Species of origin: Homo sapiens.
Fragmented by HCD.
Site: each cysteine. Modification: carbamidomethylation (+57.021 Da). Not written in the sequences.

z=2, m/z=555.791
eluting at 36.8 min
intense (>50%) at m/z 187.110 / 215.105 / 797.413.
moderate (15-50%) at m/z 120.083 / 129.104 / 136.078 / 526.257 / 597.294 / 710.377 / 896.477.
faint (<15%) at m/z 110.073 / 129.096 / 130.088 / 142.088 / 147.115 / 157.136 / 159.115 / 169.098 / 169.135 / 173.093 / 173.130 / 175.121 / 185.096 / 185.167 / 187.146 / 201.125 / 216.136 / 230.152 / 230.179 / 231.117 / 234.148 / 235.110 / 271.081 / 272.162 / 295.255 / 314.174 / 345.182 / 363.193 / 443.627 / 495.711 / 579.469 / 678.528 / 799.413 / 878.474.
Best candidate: DVVSLAYESK [99%]
Modifications: none
Explained intensity: 80%
Bond coverage: 8 of 9
Protein: Apolipoprotein L2 (APOL2, Q9BQE5)
Location: 287-296
Measured neutral mass: 1109.567 Da
Stretches of unproven order: D1-V2
Ions assigned:
147.115 y1
234.148 y2
363.193 y3
526.257 y4
597.294 y5
710.377 y6
797.413 y7
896.477 y8
215.105 b2
314.174 b3
129.104 y1-H2O
130.088 y1-NH3
216.136 y2-H2O
345.182 y3-H2O
878.474 y8-H2O
187.110 a2
173.130 SL-CO internal
201.125 SL internal
235.110 AY internal
272.162 SLA internal
136.078 Imm-Y